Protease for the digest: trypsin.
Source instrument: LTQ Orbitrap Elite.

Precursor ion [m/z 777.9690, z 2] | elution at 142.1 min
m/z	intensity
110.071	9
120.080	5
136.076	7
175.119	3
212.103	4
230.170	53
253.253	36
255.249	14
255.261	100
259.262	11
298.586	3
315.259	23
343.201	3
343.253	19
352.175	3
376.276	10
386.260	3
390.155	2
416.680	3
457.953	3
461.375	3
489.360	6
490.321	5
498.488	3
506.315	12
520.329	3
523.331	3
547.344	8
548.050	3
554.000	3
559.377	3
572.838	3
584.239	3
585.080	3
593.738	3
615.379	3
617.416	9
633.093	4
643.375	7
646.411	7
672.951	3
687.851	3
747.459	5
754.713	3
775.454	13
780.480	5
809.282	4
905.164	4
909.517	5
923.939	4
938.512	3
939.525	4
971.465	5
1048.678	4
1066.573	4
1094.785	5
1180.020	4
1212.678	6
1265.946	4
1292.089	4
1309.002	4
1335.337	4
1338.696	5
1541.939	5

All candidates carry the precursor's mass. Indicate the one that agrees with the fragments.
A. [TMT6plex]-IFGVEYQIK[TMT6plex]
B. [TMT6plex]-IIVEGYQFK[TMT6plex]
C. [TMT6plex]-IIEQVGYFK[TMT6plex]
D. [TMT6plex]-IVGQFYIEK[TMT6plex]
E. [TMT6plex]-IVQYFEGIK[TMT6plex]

Choice A, [TMT6plex]-IFGVEYQIK[TMT6plex]. b and y ions that find a matching peak: 13 for A, 3 for B, 3 for C, 3 for D and 5 for E.

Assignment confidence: 0.99
Fragment ions:
| m/z | ion |
|---|---|
| 376.276 | y1+ |
| 489.360 | y2+ |
| 617.416 | y3+ |
| 780.480 | y4+ |
| 909.517 | y5+ |
| 1212.678 | y8+ |
| 343.253 | b1+ |
| 490.321 | b2+ |
| 547.344 | b3+ |
| 646.411 | b4+ |
| 775.454 | b5+ |
| 938.512 | b6+ |
| 1066.573 | b7+ |
| 315.259 | a1+ |
| 747.459 | a5+ |
| 120.080 | imm(F) |
| 136.076 | imm(Y) |
| 230.170 | whole tag |